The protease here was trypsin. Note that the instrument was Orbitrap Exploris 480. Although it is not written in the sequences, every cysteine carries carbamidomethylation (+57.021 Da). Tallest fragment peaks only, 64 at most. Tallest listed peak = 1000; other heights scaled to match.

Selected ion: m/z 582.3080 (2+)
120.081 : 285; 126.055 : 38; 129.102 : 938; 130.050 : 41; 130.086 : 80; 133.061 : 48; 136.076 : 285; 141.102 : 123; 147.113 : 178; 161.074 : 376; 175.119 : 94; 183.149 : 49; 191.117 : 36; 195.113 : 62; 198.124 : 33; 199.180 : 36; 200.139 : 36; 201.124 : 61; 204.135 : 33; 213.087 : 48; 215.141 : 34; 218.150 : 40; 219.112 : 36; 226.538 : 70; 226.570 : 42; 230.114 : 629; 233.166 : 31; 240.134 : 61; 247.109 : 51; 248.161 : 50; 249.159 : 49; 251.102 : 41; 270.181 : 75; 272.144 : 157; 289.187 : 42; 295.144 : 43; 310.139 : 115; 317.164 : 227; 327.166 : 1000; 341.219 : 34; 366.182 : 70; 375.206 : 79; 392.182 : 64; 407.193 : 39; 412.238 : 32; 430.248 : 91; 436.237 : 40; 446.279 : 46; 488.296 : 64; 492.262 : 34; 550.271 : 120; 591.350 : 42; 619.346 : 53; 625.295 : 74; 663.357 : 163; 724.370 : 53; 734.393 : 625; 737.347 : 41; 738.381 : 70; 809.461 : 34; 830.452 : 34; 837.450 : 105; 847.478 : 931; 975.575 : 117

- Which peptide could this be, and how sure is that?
  FAKYDIVPPN
ID confidence: firm

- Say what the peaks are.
  - 327.166: y3
- 230.114: y2
- 136.076: immonium Y
- 120.081: immonium F
- 310.139: y3-NH3
- 837.450: b7
- 625.295: b5
- 738.381: b6
- 392.182: internal-YDI
- 133.061: y1
- 213.087: y2-NH3
- 407.193: internal-KYD
- 191.117: a2
- 219.112: b2
- 492.262: b4-H2O

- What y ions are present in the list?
  y1, y2 and y3.

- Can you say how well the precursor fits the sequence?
  The calculated m/z equals 582.3084; accordingly, the error equals -0.7 ppm.

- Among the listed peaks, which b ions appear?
  b2, b5, b6 and b7.

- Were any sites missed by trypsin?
  1; cleavage was missed after K3.